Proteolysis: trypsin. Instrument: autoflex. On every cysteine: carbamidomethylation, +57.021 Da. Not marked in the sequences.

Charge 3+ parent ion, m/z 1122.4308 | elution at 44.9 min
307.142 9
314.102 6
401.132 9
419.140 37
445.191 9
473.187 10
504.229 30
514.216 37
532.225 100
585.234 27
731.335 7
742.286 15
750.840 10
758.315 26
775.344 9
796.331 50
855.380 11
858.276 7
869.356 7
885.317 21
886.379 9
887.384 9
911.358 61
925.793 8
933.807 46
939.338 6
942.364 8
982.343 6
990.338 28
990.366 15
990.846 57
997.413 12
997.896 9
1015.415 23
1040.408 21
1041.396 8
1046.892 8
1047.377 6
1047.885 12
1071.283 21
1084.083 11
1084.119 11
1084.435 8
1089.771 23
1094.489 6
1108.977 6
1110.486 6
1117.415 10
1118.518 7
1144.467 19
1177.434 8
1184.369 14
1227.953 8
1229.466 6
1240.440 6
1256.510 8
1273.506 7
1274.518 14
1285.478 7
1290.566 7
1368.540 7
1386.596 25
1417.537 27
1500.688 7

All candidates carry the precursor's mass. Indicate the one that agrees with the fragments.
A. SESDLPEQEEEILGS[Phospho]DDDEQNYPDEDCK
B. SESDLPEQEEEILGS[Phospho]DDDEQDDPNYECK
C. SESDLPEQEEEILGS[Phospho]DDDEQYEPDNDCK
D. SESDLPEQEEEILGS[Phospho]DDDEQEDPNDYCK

D fits best. Matched fragment ions of the b and y series: 15 for A, 15 for B, 15 for C and 18 for D.

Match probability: 0.99
Peaks accounted for: 307.142 [y2] | 401.132 [b4-H2O] | 419.140 [b4] | 445.191 [ESDL internal] | 504.229 [a5] | 514.216 [b5-H2O] | 532.225 [b5] | 585.234 [y4] | 742.286 [PEQEEE internal] | 758.315 [b7] | 796.331 [y6] | 869.356 [b8-NH3] | 886.379 [b8] | 887.384 [b8 13C] | 911.358 [y7] | 933.807 [y15 2+] | 990.338 [y16 2+] | 990.846 [y16 2+ 13C] | 997.413 [b9-H2O] | 997.896 [y17-H3PO4 2+] | 1015.415 [b9] | 1040.408 [y8] | 1046.892 [y17 2+] | 1089.771 [p-H3PO4 3+] | 1144.467 [b10] | 1240.440 [y20 2+] | 1273.506 [b11] | 1368.540 [y23-H3PO4 2+] | 1386.596 [b12] | 1417.537 [y23 2+]